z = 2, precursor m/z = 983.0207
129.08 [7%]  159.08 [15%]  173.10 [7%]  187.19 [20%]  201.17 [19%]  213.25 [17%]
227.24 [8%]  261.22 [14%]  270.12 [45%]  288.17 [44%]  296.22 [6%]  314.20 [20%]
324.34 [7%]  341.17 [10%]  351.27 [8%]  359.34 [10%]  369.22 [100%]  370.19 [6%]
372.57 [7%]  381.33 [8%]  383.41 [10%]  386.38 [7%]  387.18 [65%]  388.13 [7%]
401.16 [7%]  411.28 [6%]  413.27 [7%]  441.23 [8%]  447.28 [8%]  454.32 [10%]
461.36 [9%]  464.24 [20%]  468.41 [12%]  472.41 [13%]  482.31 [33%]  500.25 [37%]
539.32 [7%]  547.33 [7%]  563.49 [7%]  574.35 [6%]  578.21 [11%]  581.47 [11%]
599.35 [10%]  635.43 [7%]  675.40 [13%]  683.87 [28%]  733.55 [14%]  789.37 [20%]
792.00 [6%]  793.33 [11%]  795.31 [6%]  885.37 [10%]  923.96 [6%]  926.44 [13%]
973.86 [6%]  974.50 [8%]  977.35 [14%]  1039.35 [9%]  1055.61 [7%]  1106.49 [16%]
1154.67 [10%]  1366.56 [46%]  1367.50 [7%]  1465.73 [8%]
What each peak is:
261.22 → y2+
461.36 → y4+
574.35 → y5+
675.40 → y6+
789.37 → y7+
926.44 → y8+
1055.61 → y9+
1154.67 → y10+
635.43 → y11++
1366.56 → y12+
683.87 → y12++
1465.73 → y13+
733.55 → y13++
187.19 → b2+
288.17 → b3+
387.18 → b4+
500.25 → b5+
599.35 → b6+
129.08 → y1-H2O+
270.12 → b3-H2O+
369.22 → b4-H2O+
482.31 → b5-H2O+
581.47 → b6-H2O+
793.33 → b8-H2O+
159.08 → a2+
359.34 → a4+
472.41 → a5+
388.13 → b4+ isotope
1367.50 → y12+ isotope
What it could be:
1. SVTVIVPDVEHNTLAENK | 0.99
Formula: C85H141N23O30 | Calculated monoisotopic mass: 1964.0215 Da | Mass error: +2.7 ppm | Share of listed intensity explained: 65% | Cleavages seen: 14 of 17 | Measured neutral mass: 1964.027 Da | Order not shown by the fragments: S1-V2, A15-E16, N17-K18

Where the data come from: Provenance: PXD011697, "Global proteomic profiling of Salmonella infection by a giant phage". Species: Salmonella phage SPN3US. Recorded for this sample: material: cells; medium: M9CA medium with glucose. Proteins were proteolysed with trypsin. MS used: Orbitrap Fusion Lumos. MS2 resolution: low (0.5 m/z tolerance).